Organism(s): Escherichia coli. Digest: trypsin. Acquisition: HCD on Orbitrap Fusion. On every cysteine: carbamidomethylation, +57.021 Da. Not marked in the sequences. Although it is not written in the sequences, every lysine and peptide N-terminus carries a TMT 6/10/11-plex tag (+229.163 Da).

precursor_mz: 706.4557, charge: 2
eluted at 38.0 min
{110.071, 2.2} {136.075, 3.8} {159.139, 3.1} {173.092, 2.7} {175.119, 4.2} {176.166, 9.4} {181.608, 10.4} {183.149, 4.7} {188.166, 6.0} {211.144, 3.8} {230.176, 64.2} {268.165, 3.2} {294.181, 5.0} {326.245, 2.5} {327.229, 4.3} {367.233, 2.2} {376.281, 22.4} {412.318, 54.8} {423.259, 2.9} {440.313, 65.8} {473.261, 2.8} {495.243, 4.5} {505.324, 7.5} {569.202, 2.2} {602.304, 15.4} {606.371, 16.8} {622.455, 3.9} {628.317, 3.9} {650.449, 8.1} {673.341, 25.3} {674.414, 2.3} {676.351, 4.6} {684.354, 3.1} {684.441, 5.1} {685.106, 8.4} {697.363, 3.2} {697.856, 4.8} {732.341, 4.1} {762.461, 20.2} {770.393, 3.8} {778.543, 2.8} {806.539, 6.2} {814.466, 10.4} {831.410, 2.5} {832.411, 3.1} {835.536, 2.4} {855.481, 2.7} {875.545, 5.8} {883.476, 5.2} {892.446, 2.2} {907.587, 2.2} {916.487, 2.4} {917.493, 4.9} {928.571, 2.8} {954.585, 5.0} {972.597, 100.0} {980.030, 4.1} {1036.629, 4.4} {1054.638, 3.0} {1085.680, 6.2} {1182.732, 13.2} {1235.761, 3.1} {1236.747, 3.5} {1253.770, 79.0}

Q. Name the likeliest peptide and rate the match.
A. PIPLGVTEK (99%)

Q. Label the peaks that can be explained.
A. 972.597: y7 | 440.313: b2 | 412.318: a2 | 376.281: y1 | 762.461: y5 | 606.371: y3 | 650.449: b4 | 505.324: y2 | 806.539: b6 | 1085.680: y8 | 875.545: y6 | 954.585: y7-H2O | 183.149: internal-IP-CO | 1036.629: b8 | 327.229: b1 | 622.455: a4 | 211.144: internal-IP | 268.165: internal-PLG | 778.543: a6 | 907.587: b7 | 367.233: internal-PLGV

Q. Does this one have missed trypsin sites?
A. No site was missed.

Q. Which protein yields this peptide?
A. Der GTPase-activating protein YihI (yihI, Q8X8G9), residues 70 to 78.

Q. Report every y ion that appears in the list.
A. y1, y2, y3, y5, y6, y7 and y8.